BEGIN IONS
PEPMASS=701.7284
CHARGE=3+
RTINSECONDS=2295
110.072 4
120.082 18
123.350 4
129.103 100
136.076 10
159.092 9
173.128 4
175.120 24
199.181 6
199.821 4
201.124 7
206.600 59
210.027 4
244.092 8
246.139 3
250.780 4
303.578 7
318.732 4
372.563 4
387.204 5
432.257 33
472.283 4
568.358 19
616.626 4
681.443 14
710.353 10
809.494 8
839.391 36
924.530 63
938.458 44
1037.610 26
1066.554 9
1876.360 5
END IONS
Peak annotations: Y immonium at 136.08 | int(TV-CO) at 173.13 | y1 at 175.12 | int(TV) at 201.12 | int(QD) at 244.09 | y4 at 432.26 | b5 at 568.36 | b6 at 681.44 | y6 at 710.35 | b7 at 809.49 | y7 at 839.39 | b8 at 924.53 | y8 at 938.46 | b9 at 1037.61 | y9 at 1066.55
Peptide call: RLINALQDLKVEYDGTVR (confidence 99%)
Monoisotopic mass: 2102.1484 Da | Precursor mass error: +7.1 ppm | Matched intensity: 56% | Bonds covered: 10 of 17 | Residues whose order the peaks leave open: R1-A5, Y13-D14, G15-V17

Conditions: The sample analysed here came from Pyrococcus furiosus. The sample: material: His-tag affinity eluate from cell lysate; genotype: His-tagged rpoD (RNA polymerase subunit D); treatment: pulldown bait: His-tagged RNA polymerase; time: 12 hours growth; medium: half-strength SME with yeast extract, peptone, pyruvate; setting: 95 °C, anaerobic. Cleavage enzyme: trypsin. Instrument: Q Exactive HF.